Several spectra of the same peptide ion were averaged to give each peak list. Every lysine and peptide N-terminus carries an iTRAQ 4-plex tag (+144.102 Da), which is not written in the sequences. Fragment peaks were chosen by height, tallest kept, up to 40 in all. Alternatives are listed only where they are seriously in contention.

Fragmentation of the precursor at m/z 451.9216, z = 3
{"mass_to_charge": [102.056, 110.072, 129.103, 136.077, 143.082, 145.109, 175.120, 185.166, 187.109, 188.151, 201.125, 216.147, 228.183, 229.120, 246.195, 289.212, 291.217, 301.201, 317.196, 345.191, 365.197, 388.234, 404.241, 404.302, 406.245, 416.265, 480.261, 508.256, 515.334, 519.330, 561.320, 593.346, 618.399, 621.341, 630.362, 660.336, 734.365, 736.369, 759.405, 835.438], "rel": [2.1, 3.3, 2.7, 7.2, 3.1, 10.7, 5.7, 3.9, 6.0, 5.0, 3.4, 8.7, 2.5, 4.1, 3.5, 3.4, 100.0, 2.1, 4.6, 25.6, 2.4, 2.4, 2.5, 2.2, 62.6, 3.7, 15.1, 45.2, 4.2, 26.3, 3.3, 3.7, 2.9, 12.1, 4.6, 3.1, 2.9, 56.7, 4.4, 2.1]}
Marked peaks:
291.217,y1
406.245,y2
519.330,y3
618.399,y4
216.147,b1
345.191,b2
508.256,b3
621.341,b4
736.369,b5
835.438,b6
388.234,y2-H2O
188.151,a1
317.196,a2
480.261,a3
593.346,a4
201.125,int LD-CO
229.120,int LD
102.056,Imm-E
136.077,Imm-Y
145.109,tag ion
ID: AEYLDVIDK 99%
PTMs: only the fixed ones
Formula: C56[13C]6H100N12[15N]2O19
Matched intensity: 85%
Residues whose order the peaks leave open: none

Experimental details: Sample origin: Plasmodium falciparum. MS/MS fragmentation: HCD.